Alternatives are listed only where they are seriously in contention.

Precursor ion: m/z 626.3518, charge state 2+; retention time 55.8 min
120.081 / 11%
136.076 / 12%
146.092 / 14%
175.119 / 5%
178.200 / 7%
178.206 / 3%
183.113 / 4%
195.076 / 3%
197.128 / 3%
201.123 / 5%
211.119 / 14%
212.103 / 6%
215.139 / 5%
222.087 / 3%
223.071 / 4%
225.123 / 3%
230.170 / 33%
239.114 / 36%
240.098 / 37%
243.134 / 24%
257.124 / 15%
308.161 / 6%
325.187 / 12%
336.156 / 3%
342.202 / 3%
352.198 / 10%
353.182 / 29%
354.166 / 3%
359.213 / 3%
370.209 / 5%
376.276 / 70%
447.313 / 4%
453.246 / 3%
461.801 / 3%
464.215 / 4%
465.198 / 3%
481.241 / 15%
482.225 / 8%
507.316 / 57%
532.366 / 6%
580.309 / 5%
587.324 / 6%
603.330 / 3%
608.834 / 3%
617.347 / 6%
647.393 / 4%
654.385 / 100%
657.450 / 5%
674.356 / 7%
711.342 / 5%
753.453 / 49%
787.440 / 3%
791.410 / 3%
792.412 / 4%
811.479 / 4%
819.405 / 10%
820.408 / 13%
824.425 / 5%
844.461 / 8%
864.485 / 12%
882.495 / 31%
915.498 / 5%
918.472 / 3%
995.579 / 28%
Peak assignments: F immonium at 120.081; int LE-28 at 215.139; int LE-18 at 225.123; intact tag at 230.170; b2-18 at 239.114; b2-17 at 240.098; int LE at 243.134; b2 at 257.124; int LEV at 342.202; b3-18 at 352.198; b3-17 at 353.182; b3 at 370.209; y1 at 376.276; b4-18 at 481.241; b4-17 at 482.225; y2 at 507.316; b5-18 at 580.309; parent-18^2+ at 617.347; y3 at 654.385; y4 at 753.453; y5-18 at 864.485; y5 at 882.495; y6 at 995.579
First choice: QQLEVFMK[+229.1629]
Confidence: 0.99
PTMs: a TMT 6/10/11-plex tag on K8
Molecular formula: C54[13C]4H95N12[15N]O15S
Calculated monoisotopic mass: 1250.6896 Da
Precursor error: -0.4 ppm
Matched intensity: 73%
Bonds covered: 6 of 7
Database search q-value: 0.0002
Order taken from the database: none

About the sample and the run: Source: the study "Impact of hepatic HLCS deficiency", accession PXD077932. Species sampled: Mus musculus. Experimental condition: run type: fraction series; material: liver; genotype: Hlcs floxed; time: 24 h fasted; tmt mix: eGFP-injected control and iCre-injected Hlcs liver knockout; fraction: 13. Proteins were digested with trypsin. Acquisition details: instrument Orbitrap Fusion Lumos, fragmentation HCD.